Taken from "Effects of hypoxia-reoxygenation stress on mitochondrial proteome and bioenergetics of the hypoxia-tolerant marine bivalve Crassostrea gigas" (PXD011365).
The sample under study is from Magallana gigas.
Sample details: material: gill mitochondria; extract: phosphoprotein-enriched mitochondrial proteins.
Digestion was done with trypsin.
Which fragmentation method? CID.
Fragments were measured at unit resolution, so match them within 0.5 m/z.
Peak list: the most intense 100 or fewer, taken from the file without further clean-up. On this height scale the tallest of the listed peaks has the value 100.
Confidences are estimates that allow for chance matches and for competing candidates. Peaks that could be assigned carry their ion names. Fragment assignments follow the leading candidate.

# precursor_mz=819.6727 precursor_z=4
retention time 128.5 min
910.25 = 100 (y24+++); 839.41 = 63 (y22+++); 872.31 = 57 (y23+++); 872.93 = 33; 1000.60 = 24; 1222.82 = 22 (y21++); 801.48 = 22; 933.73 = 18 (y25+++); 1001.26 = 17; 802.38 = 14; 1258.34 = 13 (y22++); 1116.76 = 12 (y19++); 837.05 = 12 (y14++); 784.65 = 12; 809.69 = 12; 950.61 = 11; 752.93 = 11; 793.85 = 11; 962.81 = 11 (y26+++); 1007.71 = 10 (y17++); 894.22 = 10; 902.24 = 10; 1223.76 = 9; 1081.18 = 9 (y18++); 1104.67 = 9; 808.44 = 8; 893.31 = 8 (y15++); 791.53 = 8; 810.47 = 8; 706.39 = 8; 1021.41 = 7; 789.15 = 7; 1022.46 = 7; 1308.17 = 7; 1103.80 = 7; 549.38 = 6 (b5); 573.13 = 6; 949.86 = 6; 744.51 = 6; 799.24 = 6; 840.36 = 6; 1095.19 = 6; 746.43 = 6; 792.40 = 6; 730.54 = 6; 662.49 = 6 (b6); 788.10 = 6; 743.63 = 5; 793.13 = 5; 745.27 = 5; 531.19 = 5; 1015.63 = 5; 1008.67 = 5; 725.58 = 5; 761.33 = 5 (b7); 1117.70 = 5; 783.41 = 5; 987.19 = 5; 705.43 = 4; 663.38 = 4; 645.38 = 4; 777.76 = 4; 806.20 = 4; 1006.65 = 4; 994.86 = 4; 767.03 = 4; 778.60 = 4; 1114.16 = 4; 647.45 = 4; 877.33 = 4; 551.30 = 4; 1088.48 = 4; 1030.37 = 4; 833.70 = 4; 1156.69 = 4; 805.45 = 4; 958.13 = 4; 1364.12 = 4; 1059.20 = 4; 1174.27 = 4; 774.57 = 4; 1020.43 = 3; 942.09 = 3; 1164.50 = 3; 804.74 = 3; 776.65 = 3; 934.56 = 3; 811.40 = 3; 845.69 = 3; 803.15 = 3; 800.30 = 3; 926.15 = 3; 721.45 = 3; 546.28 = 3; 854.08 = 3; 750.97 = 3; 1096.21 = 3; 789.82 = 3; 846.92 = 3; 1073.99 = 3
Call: YINSAIVAPDAFDIINVEADKQLSNDQRR
Estimated probability: 99%
Close rivals: none
Modified residues: none
Molecular formula: C142H227N41O48
Calculated mass: 3274.6582 Da
Matched intensity: 40%
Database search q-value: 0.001
Neutral mass: 3274.662 Da